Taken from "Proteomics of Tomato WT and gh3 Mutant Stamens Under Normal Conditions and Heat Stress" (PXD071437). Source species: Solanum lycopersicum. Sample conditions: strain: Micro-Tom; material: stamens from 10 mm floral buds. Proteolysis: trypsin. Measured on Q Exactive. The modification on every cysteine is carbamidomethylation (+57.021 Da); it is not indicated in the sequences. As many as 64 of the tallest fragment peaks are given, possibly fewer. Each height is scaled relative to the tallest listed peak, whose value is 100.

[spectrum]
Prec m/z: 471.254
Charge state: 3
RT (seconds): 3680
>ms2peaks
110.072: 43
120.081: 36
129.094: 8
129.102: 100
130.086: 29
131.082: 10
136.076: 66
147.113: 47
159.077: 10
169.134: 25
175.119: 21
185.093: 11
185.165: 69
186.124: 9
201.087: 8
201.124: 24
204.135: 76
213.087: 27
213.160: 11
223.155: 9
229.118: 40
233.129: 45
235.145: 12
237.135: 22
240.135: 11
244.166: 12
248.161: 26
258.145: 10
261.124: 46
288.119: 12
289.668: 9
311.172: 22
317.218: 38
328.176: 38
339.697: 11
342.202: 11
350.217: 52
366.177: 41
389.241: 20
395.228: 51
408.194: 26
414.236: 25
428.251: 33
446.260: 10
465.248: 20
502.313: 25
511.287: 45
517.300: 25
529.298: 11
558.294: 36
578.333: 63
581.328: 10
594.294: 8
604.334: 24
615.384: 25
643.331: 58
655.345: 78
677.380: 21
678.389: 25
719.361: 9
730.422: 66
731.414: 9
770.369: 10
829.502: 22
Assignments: y1 +K = 147.113 | y2 +T = 248.161 | y3 +F = 395.228 | y4 +Y = 558.294 | y5 +P = 655.345 | y5++ = 328.176 | y6 +D = 770.369 | b2 +EK = 258.145 | b5 +LSA = 529.298 | y1-H2O = 129.102 | y1-NH3 = 130.086 | b2-H2O = 240.135 | b5-H2O = 511.287 | p-H2O+++ = 465.248 | int PYF = 408.194 | immonium F = 120.081 | immonium Y = 136.076
Interpretation: EKLSAIDPYFTK 0.99
Modifications: none
Chemical formula: C66H102N14O20
Intensity explained: 35%
Cleavages seen: 8 of 11